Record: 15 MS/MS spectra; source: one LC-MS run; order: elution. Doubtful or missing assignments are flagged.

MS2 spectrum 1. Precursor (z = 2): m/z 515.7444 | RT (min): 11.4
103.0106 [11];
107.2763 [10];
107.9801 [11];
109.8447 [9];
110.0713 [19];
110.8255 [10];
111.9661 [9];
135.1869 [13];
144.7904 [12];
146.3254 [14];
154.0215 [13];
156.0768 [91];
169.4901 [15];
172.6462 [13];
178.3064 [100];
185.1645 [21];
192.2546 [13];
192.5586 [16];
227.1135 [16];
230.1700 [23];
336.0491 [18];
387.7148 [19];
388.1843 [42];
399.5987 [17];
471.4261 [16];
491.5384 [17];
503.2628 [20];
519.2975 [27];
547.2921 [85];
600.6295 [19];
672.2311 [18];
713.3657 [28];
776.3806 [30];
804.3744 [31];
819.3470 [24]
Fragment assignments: 110.0713 [imm. H] | 156.0768 [y1] | 227.1135 [y2] | 230.1700 [tag ion] | 519.2975 [a3] | 547.2921 [b3] | 776.3806 [a5] | 804.3744 [b5]
Rank 1: (tmt)-STEPC(cam)AH 85%
Mass error: -1.0 ppm; Explained intensity: 38%; Residues whose order the peaks leave open: S1-E3, P4-C5

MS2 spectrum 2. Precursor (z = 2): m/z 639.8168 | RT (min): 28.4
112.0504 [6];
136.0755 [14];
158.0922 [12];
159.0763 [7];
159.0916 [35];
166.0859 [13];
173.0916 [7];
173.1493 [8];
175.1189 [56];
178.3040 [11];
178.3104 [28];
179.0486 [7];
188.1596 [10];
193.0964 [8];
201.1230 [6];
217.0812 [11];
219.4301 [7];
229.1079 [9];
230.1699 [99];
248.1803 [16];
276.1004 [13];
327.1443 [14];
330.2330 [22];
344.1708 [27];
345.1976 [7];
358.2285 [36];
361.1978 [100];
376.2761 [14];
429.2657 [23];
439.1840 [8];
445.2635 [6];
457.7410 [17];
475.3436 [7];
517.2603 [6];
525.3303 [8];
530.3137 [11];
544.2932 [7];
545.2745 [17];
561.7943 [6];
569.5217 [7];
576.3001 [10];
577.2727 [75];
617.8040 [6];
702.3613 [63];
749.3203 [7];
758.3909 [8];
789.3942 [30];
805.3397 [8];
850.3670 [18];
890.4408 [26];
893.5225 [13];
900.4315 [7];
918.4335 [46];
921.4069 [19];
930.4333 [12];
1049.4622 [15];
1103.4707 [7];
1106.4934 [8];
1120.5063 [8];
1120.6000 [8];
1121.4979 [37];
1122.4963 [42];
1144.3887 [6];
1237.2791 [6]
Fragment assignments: 158.0922 [y1-NH3] | 159.0763 [internal TG] | 159.0916 [imm. W] | 173.0916 [internal AT] | 175.1189 [y1] | 217.0812 [internal SE] | 230.1699 [tag ion] | 330.2330 [a1] | 344.1708 [y2-NH3] | 358.2285 [b1] | 361.1978 [y2] | 429.2657 [b2] | 530.3137 [b3] | 577.2727 [y4] | 702.3613 [b5] | 749.3203 [y6] | 789.3942 [b6] | 850.3670 [y7] | 890.4408 [a7] | 900.4315 [b7-H2O] | 918.4335 [b7] | 921.4069 [y8]
Rank 1: (tmt)-QATGDSEWR 99%
Mass error: -1.0 ppm; Explained intensity: 61%; Residues whose order the peaks leave open: G4-D5

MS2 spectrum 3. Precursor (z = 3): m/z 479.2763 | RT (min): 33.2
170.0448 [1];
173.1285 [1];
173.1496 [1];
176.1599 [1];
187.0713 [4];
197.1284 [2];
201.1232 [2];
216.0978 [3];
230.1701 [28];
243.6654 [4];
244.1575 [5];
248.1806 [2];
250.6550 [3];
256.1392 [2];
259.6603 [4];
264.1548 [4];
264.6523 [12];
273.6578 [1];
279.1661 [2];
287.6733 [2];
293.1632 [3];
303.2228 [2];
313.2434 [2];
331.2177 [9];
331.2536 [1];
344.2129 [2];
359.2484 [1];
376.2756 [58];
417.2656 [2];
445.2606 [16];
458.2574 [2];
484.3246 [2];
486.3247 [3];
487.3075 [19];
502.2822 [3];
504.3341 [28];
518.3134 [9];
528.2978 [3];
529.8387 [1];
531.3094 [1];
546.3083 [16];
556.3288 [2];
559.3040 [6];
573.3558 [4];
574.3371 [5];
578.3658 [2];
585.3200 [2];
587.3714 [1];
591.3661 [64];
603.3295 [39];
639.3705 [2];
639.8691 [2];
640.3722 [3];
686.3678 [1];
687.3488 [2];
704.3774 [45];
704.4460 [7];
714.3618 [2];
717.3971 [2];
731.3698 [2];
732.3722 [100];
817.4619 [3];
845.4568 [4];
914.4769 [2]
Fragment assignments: 173.1285 [internal IS-CO] | 187.0713 [internal GE] | 201.1232 [internal IS] | 216.0978 [internal NT] | 230.1701 [tag ion] | 244.1575 [y2-NH3²⁺] | 287.6733 [y3-NH3²⁺] | 303.2228 [a1] | 331.2177 [b1] | 344.2129 [y4-NH3²⁺] | 359.2484 [y1-NH3] | 376.2756 [y1] | 417.2656 [a2] | 445.2606 [b2] | 486.3247 [y2-H2O] | 487.3075 [y2-NH3] | 504.3341 [y2] | 518.3134 [a3] | 528.2978 [b3-H2O] | 546.3083 [b3] | 573.3558 [y3-H2O] | 574.3371 [y3-NH3] | 585.3200 [b4-H2O] | 591.3661 [y3] | 603.3295 [b4] | 704.3774 [a5] | 704.4460 [y4] | 714.3618 [b5-H2O] | 732.3722 [b5] | 817.4619 [a6] | 845.4568 [b6] | 914.4769 [b7-H2O]
Rank 1: (tmt)-TNTGEISQK(tmt) 99%
Mass error: -0.9 ppm; Explained intensity: 86%; Residues whose order the peaks leave open: none

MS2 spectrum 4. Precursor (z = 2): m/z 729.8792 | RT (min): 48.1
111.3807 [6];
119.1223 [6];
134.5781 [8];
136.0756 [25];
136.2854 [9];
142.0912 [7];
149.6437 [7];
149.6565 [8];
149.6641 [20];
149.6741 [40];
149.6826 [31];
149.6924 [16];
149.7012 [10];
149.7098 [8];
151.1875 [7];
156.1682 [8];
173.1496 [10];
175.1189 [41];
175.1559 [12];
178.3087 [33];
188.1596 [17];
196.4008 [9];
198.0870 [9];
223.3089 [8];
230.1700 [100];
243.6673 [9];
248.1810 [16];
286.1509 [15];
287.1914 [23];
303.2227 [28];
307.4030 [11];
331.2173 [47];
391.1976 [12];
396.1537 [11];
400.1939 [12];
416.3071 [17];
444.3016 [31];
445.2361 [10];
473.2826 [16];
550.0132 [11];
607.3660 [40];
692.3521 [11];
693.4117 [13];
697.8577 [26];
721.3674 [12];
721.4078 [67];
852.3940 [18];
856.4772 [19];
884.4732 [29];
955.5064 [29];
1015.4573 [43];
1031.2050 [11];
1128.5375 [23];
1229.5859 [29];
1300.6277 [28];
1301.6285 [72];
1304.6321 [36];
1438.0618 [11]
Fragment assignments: 136.0756 [imm. Y] | 175.1189 [y1] | 230.1700 [tag ion] | 286.1509 [y2-NH3] | 303.2227 [a1] | 331.2173 [b1] | 391.1976 [internal LYN] | 400.1939 [y3-NH3] | 416.3071 [a2] | 444.3016 [b2] | 607.3660 [b3] | 693.4117 [a4] | 721.3674 [parent-NH3²⁺] | 721.4078 [b4] | 852.3940 [y7] | 856.4772 [a5] | 884.4732 [b5] | 955.5064 [b6] | 1015.4573 [y8] | 1128.5375 [y9]
Rank 1: (tmt)-TLYNYASNQR 99%
Mass error: -1.9 ppm; Explained intensity: 50%; Residues whose order the peaks leave open: S7-Q9

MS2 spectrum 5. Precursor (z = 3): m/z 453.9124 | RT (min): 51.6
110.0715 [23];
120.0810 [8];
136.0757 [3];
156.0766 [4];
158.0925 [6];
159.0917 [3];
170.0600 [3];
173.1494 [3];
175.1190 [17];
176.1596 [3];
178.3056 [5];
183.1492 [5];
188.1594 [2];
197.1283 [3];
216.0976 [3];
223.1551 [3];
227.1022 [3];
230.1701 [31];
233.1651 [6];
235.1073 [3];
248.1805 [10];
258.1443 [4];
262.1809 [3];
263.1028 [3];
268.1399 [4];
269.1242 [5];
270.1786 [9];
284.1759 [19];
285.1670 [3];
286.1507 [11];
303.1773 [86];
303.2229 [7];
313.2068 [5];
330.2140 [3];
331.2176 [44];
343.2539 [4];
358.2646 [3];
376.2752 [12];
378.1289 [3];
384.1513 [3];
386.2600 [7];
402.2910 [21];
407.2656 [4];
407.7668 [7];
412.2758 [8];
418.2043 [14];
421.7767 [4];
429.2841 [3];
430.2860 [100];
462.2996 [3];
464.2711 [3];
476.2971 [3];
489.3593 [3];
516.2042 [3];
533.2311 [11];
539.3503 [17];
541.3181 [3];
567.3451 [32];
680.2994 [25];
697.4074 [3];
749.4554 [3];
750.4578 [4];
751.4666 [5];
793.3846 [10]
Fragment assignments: 110.0715 [imm. H] | 120.0810 [imm. F] | 158.0925 [y1-NH3] | 175.1190 [y1] | 230.1701 [tag ion] | 235.1073 [internal FD-CO] | 263.1028 [internal FD] | 284.1759 [b3²⁺] | 285.1670 [y2-H2O] | 286.1507 [y2-NH3] | 303.1773 [y2] | 303.2229 [a1] | 331.2176 [b1] | 378.1289 [internal FDD] | 402.2910 [a2] | 412.2758 [b2-H2O] | 418.2043 [y3] | 430.2860 [b2] | 516.2042 [y4-NH3] | 533.2311 [y4] | 539.3503 [a3] | 567.3451 [b3] | 680.2994 [y5] | 793.3846 [y6]
Rank 1: (tmt)-TVHLFDDQR 99%
Mass error: +0.6 ppm; Explained intensity: 75%; Residues whose order the peaks leave open: none

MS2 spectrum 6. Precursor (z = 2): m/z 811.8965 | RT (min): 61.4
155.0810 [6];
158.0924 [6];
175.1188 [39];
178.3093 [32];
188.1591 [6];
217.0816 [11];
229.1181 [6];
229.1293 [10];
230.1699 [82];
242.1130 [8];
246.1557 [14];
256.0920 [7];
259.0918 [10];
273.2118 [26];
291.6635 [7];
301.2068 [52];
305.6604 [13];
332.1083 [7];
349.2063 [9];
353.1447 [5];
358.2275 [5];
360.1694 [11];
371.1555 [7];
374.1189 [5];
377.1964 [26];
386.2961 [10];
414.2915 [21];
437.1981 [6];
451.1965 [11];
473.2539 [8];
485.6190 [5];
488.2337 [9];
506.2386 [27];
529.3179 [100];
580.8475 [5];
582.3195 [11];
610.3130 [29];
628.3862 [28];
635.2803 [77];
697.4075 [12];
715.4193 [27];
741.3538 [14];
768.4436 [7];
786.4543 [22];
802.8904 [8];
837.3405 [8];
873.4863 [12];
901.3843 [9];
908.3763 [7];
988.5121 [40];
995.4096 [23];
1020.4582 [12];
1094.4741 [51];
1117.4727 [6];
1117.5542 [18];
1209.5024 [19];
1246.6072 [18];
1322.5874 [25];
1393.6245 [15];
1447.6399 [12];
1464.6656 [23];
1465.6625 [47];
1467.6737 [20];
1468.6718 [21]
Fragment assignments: 158.0924 [y1-NH3] | 175.1188 [y1] | 229.1181 [internal LD] | 229.1293 [y2-NH3] | 230.1699 [tag ion] | 246.1557 [y2] | 259.0918 [internal EE] | 273.2118 [a1] | 301.2068 [b1] | 332.1083 [internal SDE] | 360.1694 [y3-NH3] | 374.1189 [internal DEE] | 377.1964 [y3] | 386.2961 [a2] | 414.2915 [b2] | 506.2386 [y4] | 529.3179 [b3] | 628.3862 [b4] | 635.2803 [y5] | 697.4075 [b5-H2O] | 715.4193 [b5] | 768.4436 [b6-H2O] | 786.4543 [b6] | 802.8904 [parent-H2O²⁺] | 837.3405 [y7] | 873.4863 [b7] | 908.3763 [y8] | 988.5121 [b8] | 995.4096 [y9] | 1094.4741 [y10] | 1117.5542 [b9] | 1209.5024 [y11] | 1246.6072 [b10] | 1322.5874 [y12]
Rank 1: (tmt)-ALDVSASDEEMAR 99%
Mass error: -2.2 ppm; Explained intensity: 69%; Residues whose order the peaks leave open: none

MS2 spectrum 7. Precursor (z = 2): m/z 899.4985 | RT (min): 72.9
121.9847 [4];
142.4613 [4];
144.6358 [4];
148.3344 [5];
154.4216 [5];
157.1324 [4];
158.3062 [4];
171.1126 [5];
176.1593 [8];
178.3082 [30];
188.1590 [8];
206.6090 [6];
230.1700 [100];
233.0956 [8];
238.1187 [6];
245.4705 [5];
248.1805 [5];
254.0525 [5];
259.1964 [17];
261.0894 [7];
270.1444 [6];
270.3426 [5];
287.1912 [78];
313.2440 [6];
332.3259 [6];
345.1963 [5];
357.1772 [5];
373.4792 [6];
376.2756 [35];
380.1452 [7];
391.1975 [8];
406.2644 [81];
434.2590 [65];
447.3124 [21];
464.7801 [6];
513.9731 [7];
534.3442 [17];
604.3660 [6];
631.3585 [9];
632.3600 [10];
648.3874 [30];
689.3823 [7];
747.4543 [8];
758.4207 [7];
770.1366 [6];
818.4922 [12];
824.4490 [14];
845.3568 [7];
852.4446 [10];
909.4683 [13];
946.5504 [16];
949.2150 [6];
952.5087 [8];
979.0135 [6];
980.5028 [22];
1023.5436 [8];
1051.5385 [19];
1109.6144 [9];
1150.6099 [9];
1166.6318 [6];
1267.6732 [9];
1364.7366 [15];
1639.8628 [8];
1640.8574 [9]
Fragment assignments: 171.1126 [internal AV] | 230.1700 [tag ion] | 259.1964 [a1] | 287.1912 [b1] | 376.2756 [y1] | 406.2644 [a2] | 434.2590 [b2] | 447.3124 [y2] | 534.3442 [y3] | 604.3660 [a4] | 631.3585 [y4-NH3] | 632.3600 [b4] | 648.3874 [y4] | 689.3823 [b5] | 747.4543 [y5] | 818.4922 [y6] | 824.4490 [a6] | 852.4446 [b6] | 909.4683 [b7] | 946.5504 [y8] | 952.5087 [a8] | 980.5028 [b8] | 1023.5436 [a9] | 1051.5385 [b9] | 1109.6144 [y9] | 1150.6099 [b10] | 1166.6318 [y10] | 1267.6732 [y11] | 1364.7366 [y12]
Rank 1: (tmt)-GFPTGYGAAVNSAK(tmt) 99%
Mass error: -0.1 ppm; Explained intensity: 74%; Residues whose order the peaks leave open: none

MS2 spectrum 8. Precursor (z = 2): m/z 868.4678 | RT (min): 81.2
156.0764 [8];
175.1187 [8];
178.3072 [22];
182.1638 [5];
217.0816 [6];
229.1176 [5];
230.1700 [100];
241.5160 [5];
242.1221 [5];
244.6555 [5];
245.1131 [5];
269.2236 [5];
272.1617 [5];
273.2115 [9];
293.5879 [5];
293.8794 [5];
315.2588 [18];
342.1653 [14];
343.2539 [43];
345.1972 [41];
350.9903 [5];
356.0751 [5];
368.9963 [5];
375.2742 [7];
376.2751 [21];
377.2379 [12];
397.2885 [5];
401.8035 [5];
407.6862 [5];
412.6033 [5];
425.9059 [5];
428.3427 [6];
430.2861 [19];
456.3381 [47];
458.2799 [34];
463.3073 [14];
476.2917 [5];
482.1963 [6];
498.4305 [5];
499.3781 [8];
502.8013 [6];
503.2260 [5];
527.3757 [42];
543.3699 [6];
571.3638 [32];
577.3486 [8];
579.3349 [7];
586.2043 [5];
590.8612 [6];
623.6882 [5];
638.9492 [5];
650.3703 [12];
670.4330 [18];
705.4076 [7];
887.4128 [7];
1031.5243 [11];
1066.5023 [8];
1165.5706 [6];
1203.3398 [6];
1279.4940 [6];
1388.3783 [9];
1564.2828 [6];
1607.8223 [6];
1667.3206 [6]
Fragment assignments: 230.1700 [tag ion] | 345.1972 [b1] | 376.2751 [y1] | 430.2861 [a2] | 458.2799 [b2] | 463.3073 [y2] | 543.3699 [a3] | 571.3638 [b3] | 577.3486 [y3] | 670.4330 [b4] | 705.4076 [y4] | 1031.5243 [b7] | 1066.5023 [y7] | 1165.5706 [y8]
Rank 1: (tmt)-DILVMDDQNSK(tmt) 99%
Mass error: -1.0 ppm; Explained intensity: 41%; Residues whose order the peaks leave open: M5-D7

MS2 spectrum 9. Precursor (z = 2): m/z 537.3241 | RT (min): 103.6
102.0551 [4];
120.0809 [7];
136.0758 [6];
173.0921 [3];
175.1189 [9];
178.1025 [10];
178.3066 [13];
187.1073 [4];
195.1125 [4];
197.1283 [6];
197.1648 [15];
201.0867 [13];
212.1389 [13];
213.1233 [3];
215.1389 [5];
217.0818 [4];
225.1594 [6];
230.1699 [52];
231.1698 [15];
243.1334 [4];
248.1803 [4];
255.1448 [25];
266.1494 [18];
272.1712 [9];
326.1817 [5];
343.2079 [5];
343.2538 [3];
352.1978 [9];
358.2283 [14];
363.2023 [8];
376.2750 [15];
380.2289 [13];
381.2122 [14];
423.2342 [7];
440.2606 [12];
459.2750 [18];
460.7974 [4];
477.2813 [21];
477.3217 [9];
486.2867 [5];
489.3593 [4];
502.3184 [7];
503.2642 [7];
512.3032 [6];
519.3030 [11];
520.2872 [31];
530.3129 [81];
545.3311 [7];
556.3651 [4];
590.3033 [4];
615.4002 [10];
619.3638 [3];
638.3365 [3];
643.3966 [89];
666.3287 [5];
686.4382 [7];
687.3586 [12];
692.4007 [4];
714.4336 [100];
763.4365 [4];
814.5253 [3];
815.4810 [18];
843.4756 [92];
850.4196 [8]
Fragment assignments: 102.0551 [imm. E] | 173.0921 [internal TA] | 201.0867 [internal AE] | 215.1389 [internal EL-CO] | 230.1699 [tag ion] | 231.1698 [y2] | 243.1334 [internal EL] | 358.2283 [b1] | 459.2750 [b2] | 502.3184 [a3] | 512.3032 [b3-H2O] | 530.3129 [b3] | 615.4002 [a4] | 643.3966 [b4] | 686.4382 [a5] | 714.4336 [b5] | 815.4810 [a6] | 843.4756 [b6]
Rank 1: (tmt)-QTALAELV 98%
Mass error: +0.5 ppm; Explained intensity: 58%; Residues whose order the peaks leave open: L7-V8

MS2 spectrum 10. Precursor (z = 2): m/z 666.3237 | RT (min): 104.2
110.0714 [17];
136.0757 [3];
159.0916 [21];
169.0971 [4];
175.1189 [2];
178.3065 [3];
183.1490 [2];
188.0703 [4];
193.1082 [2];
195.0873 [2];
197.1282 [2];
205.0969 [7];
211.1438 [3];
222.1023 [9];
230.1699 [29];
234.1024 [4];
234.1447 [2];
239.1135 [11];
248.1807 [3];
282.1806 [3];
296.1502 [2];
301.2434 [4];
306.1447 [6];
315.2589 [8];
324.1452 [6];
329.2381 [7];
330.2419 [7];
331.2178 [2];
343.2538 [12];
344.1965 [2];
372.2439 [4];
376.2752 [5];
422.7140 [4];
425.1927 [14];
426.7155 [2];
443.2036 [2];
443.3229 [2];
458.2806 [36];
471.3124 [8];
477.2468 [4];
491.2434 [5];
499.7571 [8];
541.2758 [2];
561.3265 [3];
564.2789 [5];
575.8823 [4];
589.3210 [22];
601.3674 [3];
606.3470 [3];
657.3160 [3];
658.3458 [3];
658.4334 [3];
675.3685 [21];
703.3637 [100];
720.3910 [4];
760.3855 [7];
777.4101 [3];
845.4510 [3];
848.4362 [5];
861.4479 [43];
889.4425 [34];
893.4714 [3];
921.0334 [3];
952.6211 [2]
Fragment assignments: 110.0714 [imm. H] | 159.0916 [imm. W] | 205.0969 [y1] | 230.1699 [tag ion] | 239.1135 [internal HT] | 296.1502 [internal WH-CO] | 306.1447 [y2] | 315.2589 [a1] | 324.1452 [internal WH] | 343.2538 [b1] | 425.1927 [y3-H2O] | 443.2036 [y3] | 458.2806 [b2] | 561.3265 [a3] | 564.2789 [b7²⁺] | 589.3210 [b3] | 657.3160 [parent-H2O²⁺] | 675.3685 [a4] | 703.3637 [b4] | 861.4479 [a5] | 889.4425 [b5]
Rank 1: (tmt)-IDMNWHTW 99%
Mass error: -0.2 ppm; Explained intensity: 71%; Residues whose order the peaks leave open: none

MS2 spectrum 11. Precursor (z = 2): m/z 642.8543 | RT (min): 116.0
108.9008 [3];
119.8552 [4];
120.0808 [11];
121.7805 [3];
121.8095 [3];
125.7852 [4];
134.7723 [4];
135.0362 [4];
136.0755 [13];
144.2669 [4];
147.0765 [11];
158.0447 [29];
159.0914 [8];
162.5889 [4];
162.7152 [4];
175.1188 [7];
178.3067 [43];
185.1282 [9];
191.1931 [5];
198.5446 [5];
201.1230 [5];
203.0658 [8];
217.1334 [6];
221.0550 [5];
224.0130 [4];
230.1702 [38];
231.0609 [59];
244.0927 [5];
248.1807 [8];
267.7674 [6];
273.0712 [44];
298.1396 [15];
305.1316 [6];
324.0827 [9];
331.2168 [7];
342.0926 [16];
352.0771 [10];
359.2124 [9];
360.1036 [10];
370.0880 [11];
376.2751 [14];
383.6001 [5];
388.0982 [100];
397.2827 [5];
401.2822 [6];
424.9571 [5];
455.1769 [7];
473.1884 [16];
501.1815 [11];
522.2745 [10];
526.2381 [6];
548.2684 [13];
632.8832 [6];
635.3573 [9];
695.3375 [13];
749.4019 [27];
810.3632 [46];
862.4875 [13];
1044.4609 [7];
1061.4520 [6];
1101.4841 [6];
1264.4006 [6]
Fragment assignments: 136.0755 [imm. Y] | 147.0765 [y1] | 230.1702 [tag ion] | 331.2168 [a1] | 359.2124 [b1] | 522.2745 [b2] | 635.3573 [b3] | 749.4019 [b4] | 862.4875 [b5]
Rank 1: (tmt)-EYLNLYLQ 65%

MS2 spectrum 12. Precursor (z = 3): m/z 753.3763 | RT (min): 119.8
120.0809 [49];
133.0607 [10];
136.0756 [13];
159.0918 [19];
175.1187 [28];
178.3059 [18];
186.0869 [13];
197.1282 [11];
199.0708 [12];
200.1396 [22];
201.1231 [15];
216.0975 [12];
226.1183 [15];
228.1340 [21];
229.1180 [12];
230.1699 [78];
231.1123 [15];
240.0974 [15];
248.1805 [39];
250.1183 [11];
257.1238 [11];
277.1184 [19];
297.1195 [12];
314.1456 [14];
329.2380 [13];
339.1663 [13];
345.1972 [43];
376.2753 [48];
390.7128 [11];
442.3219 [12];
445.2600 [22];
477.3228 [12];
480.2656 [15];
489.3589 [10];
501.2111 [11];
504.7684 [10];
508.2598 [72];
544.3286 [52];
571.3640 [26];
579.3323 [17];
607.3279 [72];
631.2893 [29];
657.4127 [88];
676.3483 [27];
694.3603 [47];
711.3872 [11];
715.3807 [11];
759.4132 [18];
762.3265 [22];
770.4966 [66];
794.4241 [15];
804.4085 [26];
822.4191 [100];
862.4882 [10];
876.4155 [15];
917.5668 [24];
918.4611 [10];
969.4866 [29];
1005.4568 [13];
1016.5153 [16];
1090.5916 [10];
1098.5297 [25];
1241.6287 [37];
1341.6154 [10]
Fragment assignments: 120.0809 [imm. F] | 133.0607 [y1] | 136.0756 [imm. Y] | 228.1340 [y2-H2O] | 229.1180 [y2-NH3] | 230.1699 [tag ion] | 314.1456 [internal GQQ] | 345.1972 [b1] | 480.2656 [a2] | 508.2598 [b2] | 579.3323 [a3] | 607.3279 [b3] | 676.3483 [b4-H2O] | 694.3603 [b4] | 794.4241 [a5] | 804.4085 [b5-H2O] | 822.4191 [b5] | 969.4866 [b6] | 1098.5297 [b7] | 1341.6154 [b10-H2O]
Rank 1: (tmt)-DYVSQFESSSLGQQLNLN 90%
Mass error: +0.2 ppm; Explained intensity: 43%; Residues whose order the peaks leave open: S8-L17

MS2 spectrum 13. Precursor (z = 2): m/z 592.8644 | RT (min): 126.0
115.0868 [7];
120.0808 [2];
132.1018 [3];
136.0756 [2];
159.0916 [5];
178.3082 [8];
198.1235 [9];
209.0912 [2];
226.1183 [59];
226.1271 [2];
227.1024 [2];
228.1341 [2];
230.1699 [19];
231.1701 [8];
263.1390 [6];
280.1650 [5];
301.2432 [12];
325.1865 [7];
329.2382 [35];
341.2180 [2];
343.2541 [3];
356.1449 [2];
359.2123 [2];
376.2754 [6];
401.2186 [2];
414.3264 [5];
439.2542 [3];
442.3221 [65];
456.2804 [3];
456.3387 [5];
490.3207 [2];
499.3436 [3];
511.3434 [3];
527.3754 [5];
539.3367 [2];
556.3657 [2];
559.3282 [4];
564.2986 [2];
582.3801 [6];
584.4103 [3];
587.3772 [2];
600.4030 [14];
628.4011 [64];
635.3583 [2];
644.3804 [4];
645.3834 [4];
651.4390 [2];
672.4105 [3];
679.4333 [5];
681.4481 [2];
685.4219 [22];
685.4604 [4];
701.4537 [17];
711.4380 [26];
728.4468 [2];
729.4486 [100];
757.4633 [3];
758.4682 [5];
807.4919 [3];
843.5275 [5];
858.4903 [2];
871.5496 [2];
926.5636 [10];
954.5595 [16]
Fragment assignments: 132.1018 [y1] | 159.0916 [imm. W] | 198.1235 [internal PQ-CO] | 226.1183 [internal PQ] | 228.1341 [internal QV] | 230.1699 [tag ion] | 231.1701 [y2] | 301.2432 [a1] | 325.1865 [internal PQV] | 329.2382 [b1] | 341.2180 [y3-H2O] | 401.2186 [internal LWT] | 414.3264 [a2] | 439.2542 [y4-NH3] | 442.3221 [b2] | 456.2804 [y4] | 600.4030 [a3] | 628.4011 [b3] | 701.4537 [a4] | 711.4380 [b4-H2O] | 729.4486 [b4] | 926.5636 [a6] | 954.5595 [b6]
Rank 1: (tmt)-VLWTPQVL 99%
Mass error: -2.1 ppm; Explained intensity: 75%; Residues whose order the peaks leave open: P5-Q6

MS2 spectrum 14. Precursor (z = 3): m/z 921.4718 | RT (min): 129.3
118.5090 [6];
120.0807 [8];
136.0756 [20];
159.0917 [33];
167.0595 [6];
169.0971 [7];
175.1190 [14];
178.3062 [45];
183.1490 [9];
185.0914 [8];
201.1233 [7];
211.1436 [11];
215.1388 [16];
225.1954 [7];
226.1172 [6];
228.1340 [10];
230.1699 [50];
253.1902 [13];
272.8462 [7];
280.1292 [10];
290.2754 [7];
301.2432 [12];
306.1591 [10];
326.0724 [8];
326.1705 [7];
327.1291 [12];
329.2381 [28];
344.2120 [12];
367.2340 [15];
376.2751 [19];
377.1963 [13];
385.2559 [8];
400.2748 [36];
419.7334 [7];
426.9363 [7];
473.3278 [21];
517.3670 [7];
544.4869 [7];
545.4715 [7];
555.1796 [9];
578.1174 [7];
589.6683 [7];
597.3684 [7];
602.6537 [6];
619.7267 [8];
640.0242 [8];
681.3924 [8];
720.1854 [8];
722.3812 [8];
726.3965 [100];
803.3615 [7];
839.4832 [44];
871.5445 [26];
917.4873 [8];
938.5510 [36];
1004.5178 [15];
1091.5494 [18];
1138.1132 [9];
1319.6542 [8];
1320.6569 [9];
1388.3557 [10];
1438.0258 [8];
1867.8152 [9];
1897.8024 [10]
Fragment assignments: 120.0807 [imm. F] | 159.0917 [imm. W] | 169.0971 [internal AP] | 175.1190 [y1] | 201.1233 [internal IS] | 228.1340 [internal LN] | 230.1699 [tag ion] | 301.2432 [a1] | 306.1591 [y2] | 327.1291 [internal PND] | 329.2381 [b1] | 377.1963 [y3] | 400.2748 [b2] | 726.3965 [b5] | 839.4832 [b6] | 917.4873 [y8] | 938.5510 [b7] | 1004.5178 [y9] | 1091.5494 [y10] | 1319.6542 [y12] | 1320.6569 [y12+i]
Rank 1: (tmt)-VAPNDLVFDGWDISSLNLAEAMR 99%
Mass error: -0.4 ppm; Explained intensity: 51%; Residues whose order the peaks leave open: P3-D5, F8-W11, D12-I13, L16-E20

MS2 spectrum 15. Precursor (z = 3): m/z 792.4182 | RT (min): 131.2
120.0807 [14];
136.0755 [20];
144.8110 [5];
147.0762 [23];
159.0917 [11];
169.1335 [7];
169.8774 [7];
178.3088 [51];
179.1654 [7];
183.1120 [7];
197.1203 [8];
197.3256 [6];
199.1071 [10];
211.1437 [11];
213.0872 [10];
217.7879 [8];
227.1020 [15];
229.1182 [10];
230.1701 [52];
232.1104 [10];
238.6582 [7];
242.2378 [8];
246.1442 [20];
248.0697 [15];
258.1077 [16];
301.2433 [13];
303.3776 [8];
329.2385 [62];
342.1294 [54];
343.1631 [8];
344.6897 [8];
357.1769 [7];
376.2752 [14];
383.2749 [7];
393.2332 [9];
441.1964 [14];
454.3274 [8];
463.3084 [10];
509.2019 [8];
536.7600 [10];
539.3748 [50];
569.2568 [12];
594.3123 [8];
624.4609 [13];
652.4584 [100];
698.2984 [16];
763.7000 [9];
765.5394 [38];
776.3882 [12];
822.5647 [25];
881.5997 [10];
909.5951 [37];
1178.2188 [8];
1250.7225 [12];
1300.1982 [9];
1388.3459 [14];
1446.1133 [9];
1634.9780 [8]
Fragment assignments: 136.0755 [imm. Y] | 147.0762 [y1] | 199.1071 [internal PE-CO] | 211.1437 [internal PL] | 227.1020 [internal PE] | 229.1182 [y2-NH3] | 230.1701 [tag ion] | 246.1442 [y2] | 248.0697 [internal SC(cam)] | 258.1077 [internal QE] | 301.2433 [a1] | 329.2385 [b1] | 342.1294 [internal PED] | 343.1631 [internal DVQ] | 357.1769 [internal VQE] | 441.1964 [internal PEDV] | 539.3748 [b3] | 569.2568 [internal PEDVQ] | 624.4609 [a4] | 652.4584 [b4] | 698.2984 [internal PEDVQE] | 765.5394 [b5] | 822.5647 [b6] | 881.5997 [a7] | 909.5951 [b7] | 1250.7225 [b10]
Rank 1: (tmt)-VPLILGSPEDVQEYLSC(cam)VQ 99%
Mass error: +1.5 ppm; Explained intensity: 67%; Residues whose order the peaks leave open: P2-L3, P8-D10, V11-C17

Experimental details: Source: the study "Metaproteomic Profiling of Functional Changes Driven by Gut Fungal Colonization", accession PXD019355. Biological source: Mus musculus. Jejunal tissue lysed by bead-beating, trypsin digested, TMT 6-plex labelled, C18 nanoLC 120 min gradient, Orbitrap Fusion Lumos with MS2 and MS3 (SPS) acquisition. Sample details: material: jejunal tissue. Enzyme used for proteolysis: trypsin. Recorded with HCD fragmentation (instrument: Orbitrap Fusion Lumos).